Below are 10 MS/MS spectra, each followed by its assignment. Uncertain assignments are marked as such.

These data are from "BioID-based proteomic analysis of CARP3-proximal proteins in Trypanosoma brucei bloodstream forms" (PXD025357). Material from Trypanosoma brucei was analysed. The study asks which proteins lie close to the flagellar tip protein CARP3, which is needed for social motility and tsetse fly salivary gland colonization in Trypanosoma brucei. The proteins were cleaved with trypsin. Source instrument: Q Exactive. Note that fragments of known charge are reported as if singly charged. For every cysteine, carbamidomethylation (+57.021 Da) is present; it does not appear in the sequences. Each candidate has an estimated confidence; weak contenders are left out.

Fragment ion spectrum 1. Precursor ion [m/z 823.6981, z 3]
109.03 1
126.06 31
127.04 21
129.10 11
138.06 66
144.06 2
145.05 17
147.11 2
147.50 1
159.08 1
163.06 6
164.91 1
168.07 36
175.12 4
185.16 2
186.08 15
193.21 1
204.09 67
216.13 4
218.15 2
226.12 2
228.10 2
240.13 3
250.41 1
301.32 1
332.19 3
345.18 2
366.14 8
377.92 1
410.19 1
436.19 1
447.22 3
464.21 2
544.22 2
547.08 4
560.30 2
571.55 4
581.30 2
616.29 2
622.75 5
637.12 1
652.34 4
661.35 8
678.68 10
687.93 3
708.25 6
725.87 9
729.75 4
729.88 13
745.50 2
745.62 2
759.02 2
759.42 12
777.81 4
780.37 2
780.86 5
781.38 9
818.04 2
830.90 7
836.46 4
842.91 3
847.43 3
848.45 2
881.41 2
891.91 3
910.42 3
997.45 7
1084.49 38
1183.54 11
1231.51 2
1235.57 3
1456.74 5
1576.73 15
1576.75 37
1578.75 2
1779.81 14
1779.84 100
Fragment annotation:
y1 147.11
y2 218.15
y3 332.19
y4 447.22
y5 560.30
y6 661.35
y7 847.43
b2 216.13
b3 345.18
b6 616.29
y1-H2O 129.10
HexNAc fragment 138.06
HexNAc fragment 144.06
HexNAc-2H2O 168.07
HexNAc-H2O 186.08
HexNAc 204.09
HexHexNAc 366.14
Y0 1576.75
Y1 1779.84
Proposed peptides: {"SKEEAAN(HexNAc2Hex3)WTLDNAK": "probable, 90%"}
Calculated monoisotopic mass: 2468.0701 Da; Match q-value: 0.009; Protein match: Signal peptidase complex subunit 3 (Tb05.1P6.520, Q57ZR2); Stretches of unproven order: S1-K2, E4-A6

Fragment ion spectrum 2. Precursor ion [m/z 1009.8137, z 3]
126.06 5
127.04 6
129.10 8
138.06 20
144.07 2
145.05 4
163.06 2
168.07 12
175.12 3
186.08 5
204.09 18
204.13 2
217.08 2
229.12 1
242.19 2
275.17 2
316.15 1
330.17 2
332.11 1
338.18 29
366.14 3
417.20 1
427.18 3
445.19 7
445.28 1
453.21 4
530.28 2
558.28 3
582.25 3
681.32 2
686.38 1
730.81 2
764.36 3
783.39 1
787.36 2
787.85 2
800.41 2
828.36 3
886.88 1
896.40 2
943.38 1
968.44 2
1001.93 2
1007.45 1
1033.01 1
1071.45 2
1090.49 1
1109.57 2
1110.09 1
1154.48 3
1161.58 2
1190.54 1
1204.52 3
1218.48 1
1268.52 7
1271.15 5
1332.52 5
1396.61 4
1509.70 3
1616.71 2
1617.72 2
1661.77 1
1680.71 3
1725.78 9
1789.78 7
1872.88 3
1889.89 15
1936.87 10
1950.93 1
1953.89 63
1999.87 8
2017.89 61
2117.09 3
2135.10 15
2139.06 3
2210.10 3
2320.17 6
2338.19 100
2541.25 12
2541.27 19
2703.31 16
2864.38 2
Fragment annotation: no ion series assigned
Proposed peptides: unassigned

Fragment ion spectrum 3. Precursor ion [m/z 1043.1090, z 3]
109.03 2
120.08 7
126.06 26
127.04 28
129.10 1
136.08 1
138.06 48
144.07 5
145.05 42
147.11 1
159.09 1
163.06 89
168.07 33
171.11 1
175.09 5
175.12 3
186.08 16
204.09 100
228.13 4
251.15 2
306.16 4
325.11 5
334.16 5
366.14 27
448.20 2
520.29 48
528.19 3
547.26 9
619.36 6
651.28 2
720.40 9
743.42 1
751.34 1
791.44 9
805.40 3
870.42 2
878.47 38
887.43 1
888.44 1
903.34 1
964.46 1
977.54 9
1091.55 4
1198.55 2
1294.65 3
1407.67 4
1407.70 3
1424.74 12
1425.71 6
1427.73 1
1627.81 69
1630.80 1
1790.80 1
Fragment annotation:
y1 175.12
y4 520.29
y5 619.36
y6 720.40
y7 791.44
y8 878.47
y9 977.54
b2 334.16
b3 448.20
b4 547.26
b8-H2O 887.43
a2 306.16
HexNAc fragment 138.06
HexNAc fragment 144.07
HexNAc-2H2O 168.07
HexNAc-H2O 186.08
HexNAc 204.09
HexHexNAc 366.14
Hex2HexNAc 528.19
Y0 1424.74
Y1 1627.81
immonium F 120.08
immonium W 159.09
Proposed peptides: {"FWNVSATVPFTR, glycosylated (about 1703 Da of glycan, composition uncertain)": "probable, 90%"}

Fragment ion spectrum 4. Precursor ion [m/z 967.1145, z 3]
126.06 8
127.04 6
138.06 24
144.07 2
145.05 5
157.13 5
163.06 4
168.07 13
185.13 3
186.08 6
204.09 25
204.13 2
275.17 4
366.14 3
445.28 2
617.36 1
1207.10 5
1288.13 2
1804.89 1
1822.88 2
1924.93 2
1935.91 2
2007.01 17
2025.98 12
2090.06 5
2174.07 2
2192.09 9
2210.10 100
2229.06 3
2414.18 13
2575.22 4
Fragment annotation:
y2 204.13
y3 275.17
y5 445.28
y7 617.36
b2 185.13
y18-H2O 1804.89
a2 157.13
HexNAc fragment 138.06
HexNAc fragment 144.07
HexNAc-2H2O 168.07
HexNAc-H2O 186.08
HexNAc 204.09
HexHexNAc 366.14
Y2++ 1207.10
Y0 2007.01
Y1 2210.10
Y3 2575.22
Proposed peptides: {"ALTGAETAEFRN(HexNAc2Hex3)ETAGIAGK": "probable, 90%"}
Calculated monoisotopic mass: 2898.3241 Da; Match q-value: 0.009; Protein match: Variant surface glycoprotein MITAT 1.2 (P26332); Stretches of unproven order: A1-L2, T3-E13, T14-A15, G16-I17, G19-K20

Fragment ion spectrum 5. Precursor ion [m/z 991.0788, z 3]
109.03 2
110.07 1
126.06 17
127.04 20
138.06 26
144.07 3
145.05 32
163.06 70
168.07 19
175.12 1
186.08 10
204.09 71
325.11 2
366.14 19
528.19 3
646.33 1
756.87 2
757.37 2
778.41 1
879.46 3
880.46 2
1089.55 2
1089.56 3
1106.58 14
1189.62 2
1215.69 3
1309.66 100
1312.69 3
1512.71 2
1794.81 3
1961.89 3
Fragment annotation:
y7 778.41
y8 879.46
b8-NH3 757.37
HexNAc fragment 138.06
HexNAc fragment 144.07
HexNAc-2H2O 168.07
HexNAc-H2O 186.08
HexNAc 204.09
HexHexNAc 366.14
Hex2HexNAc 528.19
Y2++ 756.87
Y0 1106.58
Y1 1309.66
Proposed peptides: {"IN(HexNAc2Hex9)TSSGTIWK": "probable, 90%"}
Calculated monoisotopic mass: 2970.2109 Da; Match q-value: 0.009; Stretches of unproven order: I1-N2, S4-K10

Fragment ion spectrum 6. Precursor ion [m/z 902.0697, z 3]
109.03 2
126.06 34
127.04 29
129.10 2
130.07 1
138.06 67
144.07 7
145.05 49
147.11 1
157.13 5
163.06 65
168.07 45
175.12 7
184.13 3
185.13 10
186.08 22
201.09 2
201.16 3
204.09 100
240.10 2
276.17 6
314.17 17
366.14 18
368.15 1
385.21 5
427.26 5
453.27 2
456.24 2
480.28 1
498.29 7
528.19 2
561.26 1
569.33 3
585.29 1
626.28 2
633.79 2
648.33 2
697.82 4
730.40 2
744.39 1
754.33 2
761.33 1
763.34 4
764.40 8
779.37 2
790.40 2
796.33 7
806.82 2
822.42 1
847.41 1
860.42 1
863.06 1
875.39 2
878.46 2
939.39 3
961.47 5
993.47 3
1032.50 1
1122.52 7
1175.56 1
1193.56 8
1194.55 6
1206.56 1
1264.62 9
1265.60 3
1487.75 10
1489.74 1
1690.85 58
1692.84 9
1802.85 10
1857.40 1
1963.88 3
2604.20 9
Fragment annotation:
y1 175.12
y2 276.17
y7 790.40
b2 185.13
b3 314.17
b4 427.26
b5 498.29
b6 569.33
a2 157.13
HexNAc fragment 138.06
HexNAc fragment 144.07
HexNAc-2H2O 168.07
HexNAc-H2O 186.08
HexNAc 204.09
HexHexNAc 366.14
Hex2HexNAc 528.19
Y0++ 744.39
Y1 1690.85
int(AE) 201.09
int(AELA) 385.21
Proposed peptides: {"LAELAAEDTAN(HexNAc2Hex5)ITR": "probable, 90%"}
Calculated monoisotopic mass: 2703.1856 Da; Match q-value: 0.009; Protein match: Invariant surface glycoprotein (Tb927.5.309b, B2ZWC1); Stretches of unproven order: L1-A2, D8-I12

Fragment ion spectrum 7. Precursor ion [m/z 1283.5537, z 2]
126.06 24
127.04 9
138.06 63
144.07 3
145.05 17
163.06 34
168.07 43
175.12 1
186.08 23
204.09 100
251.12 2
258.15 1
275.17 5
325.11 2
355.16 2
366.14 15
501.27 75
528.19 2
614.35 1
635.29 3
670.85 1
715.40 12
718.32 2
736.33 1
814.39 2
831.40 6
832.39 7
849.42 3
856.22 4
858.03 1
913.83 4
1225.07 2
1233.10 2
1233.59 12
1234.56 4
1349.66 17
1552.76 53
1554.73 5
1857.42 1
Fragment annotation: no ion series assigned
Proposed peptides: unidentified

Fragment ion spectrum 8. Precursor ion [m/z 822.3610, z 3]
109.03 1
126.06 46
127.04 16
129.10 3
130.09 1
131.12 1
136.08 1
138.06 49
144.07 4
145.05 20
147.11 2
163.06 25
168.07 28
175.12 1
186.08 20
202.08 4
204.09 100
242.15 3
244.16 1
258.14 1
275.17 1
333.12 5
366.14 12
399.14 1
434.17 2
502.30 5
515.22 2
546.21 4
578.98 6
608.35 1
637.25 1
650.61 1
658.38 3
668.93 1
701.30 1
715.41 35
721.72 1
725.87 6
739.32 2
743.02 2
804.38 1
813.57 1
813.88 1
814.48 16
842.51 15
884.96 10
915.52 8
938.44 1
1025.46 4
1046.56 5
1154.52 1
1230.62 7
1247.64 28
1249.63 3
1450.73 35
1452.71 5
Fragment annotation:
y1 147.11
y2 275.17
y4 502.30
y6 658.38
y7 715.41
y8 814.48
y10 1046.56
b2 202.08
b3 333.12
b4 434.17
y1-H2O 129.10
y1-NH3 130.09
y2-NH3 258.14
HexNAc fragment 138.06
HexNAc fragment 144.07
HexNAc-2H2O 168.07
HexNAc-H2O 186.08
HexNAc 204.09
HexHexNAc 366.14
Y1++ 725.87
Y0 1247.64
Y1 1450.73
int(LQ) 242.15
Proposed peptides: {"SN(HexNAc2Hex5)MTVGGVNLQK with an M+1 precursor": "probable, 90%"}
Calculated monoisotopic mass: 2463.0568 Da; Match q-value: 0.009; Protein match: Signal peptidase complex subunit 3 (Tb05.1P6.520, Q57ZR2); Stretches of unproven order: S1-N2, G7-V8, N9-L10

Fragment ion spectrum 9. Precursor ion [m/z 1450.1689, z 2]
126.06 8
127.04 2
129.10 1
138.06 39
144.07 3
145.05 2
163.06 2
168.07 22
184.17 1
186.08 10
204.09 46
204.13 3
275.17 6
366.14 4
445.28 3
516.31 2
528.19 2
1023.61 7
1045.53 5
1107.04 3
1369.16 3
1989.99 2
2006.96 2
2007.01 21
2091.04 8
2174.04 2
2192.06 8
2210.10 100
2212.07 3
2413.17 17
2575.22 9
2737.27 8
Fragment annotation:
y2 204.13
y3 275.17
y5 445.28
y6 516.31
y1-H2O 129.10
HexNAc fragment 138.06
HexNAc fragment 144.07
HexNAc-2H2O 168.07
HexNAc-H2O 186.08
HexNAc 204.09
HexHexNAc 366.14
Hex2HexNAc 528.19
Y4++ 1369.16
Y0 2007.01
Y1 2210.10
Y2 2413.17
Y3 2575.22
Y4 2737.27
Proposed peptides: {"ALTGAETAEFRN(HexNAc2Hex3)ETAGIAGK": "probable, 90%"}
Calculated monoisotopic mass: 2898.3241 Da; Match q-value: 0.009; Protein match: Variant surface glycoprotein MITAT 1.2 (P26332); Stretches of unproven order: A1-T14, G16-I17, G19-K20

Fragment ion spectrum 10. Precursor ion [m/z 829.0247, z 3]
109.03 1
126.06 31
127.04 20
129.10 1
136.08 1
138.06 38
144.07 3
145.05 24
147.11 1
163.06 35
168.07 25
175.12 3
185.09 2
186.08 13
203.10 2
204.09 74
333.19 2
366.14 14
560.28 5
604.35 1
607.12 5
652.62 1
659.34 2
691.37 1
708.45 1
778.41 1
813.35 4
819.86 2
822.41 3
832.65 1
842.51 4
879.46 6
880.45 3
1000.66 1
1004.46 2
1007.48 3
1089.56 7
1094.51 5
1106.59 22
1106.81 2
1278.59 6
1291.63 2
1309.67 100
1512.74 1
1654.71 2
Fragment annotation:
y1 147.11
y2 333.19
y5 604.35
y6 691.37
y7 778.41
y8 879.46
y1-H2O 129.10
HexNAc fragment 138.06
HexNAc fragment 144.07
HexNAc-2H2O 168.07
HexNAc-H2O 186.08
HexNAc 204.09
HexHexNAc 366.14
Y0 1106.59
Y1 1309.67
Y2 1512.74
Proposed peptides: {"IN(HexNAc2Hex6)TSSGTIWK": "probable, 90%"}
Calculated monoisotopic mass: 2484.0525 Da; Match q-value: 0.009; Stretches of unproven order: I1-N2, G6-I8